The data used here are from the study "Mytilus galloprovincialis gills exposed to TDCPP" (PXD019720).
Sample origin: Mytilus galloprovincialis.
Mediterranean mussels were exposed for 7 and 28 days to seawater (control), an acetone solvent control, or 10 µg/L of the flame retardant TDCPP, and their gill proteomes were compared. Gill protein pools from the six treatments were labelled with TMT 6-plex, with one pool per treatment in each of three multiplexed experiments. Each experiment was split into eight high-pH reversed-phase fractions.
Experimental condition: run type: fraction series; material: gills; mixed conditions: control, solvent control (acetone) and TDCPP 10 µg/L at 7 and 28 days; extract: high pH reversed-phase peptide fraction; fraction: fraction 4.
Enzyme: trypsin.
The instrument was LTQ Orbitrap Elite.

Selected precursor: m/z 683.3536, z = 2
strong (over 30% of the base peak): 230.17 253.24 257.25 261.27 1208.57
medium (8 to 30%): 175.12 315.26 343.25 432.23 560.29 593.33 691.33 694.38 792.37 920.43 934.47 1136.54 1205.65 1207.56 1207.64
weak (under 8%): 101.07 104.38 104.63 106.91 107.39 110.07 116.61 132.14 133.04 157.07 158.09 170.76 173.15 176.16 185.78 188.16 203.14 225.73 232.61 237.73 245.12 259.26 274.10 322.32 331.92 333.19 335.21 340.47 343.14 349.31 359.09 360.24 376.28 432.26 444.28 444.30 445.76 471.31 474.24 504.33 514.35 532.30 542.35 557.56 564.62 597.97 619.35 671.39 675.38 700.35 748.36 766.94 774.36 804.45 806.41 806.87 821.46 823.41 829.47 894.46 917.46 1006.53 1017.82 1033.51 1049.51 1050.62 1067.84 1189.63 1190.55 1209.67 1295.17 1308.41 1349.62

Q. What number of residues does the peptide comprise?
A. Its length is 10 residues.

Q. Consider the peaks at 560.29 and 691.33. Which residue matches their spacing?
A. For a gap of 131.04, the match is methionine (M), with residue mass 131.04.

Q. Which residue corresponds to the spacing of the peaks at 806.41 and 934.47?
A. Measured gap 128.06 versus residue mass 128.06: a match to glutamine (Q).

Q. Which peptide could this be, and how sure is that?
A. [+229.1629]-SDQMTQIASR (firm, 99%)

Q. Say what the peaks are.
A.
imm. Q	101.07
y1-NH3+	158.09
y1+	175.12
tag ion	230.17
y2-NH3+	245.12
y3+	333.19
b2+	432.23
b3+	560.29
y6+	675.38
b4+	691.33
b5-H2O+	774.36
b5+	792.37
y7+	806.41
b6+	920.43
y8+	934.47
b7+	1033.51
y9+	1049.51

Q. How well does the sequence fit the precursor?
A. Calculated m/z: 683.3533; error: +0.4 ppm.

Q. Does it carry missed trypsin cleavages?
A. It has none.

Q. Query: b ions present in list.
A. b2, b3, b4, b5, b6 and b7.